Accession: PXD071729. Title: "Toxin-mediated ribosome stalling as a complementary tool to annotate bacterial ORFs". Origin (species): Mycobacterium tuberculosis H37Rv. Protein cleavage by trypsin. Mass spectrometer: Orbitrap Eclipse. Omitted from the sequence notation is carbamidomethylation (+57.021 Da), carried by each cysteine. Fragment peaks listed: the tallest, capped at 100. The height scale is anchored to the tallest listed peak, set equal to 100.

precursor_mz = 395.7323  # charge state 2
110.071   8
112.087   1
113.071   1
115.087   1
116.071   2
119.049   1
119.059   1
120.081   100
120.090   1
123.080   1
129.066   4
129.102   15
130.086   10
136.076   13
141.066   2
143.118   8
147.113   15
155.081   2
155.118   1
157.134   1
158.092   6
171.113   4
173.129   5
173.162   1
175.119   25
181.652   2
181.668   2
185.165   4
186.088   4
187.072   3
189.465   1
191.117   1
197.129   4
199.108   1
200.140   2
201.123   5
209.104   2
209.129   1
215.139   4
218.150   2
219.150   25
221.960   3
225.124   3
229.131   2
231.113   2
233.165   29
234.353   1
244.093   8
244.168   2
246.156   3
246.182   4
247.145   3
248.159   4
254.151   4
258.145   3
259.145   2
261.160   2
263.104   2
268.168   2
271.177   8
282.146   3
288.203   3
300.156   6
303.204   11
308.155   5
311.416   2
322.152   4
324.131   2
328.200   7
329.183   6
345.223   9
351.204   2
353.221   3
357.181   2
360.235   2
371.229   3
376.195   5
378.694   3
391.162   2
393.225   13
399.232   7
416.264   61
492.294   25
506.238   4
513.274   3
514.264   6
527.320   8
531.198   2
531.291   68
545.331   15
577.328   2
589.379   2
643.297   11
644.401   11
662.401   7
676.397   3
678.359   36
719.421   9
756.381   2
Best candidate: AGGLVFAR
Confidence in the match: 99%
Mods: none
Theoretical neutral mass: 789.4497 Da
Precursor error: +0.4 ppm
Intensity explained: 27%
From protein: Alkyl hydroperoxide reductase Rv2159c (Rv2159c, O06218)
Location: 180-187
Measured neutral mass: 789.450 Da
Labelled peaks:
* 112.087 = imm R-17
* 120.081 = imm F
* 129.066 = b2
* 158.092 = a3
* 175.119 = y1
* 186.088 = b3
* 229.131 = y2-17
* 246.156 = y2
* 376.195 = y3-17
* 393.225 = y3
* 492.294 = y4
* 662.401 = y6
* 719.421 = y7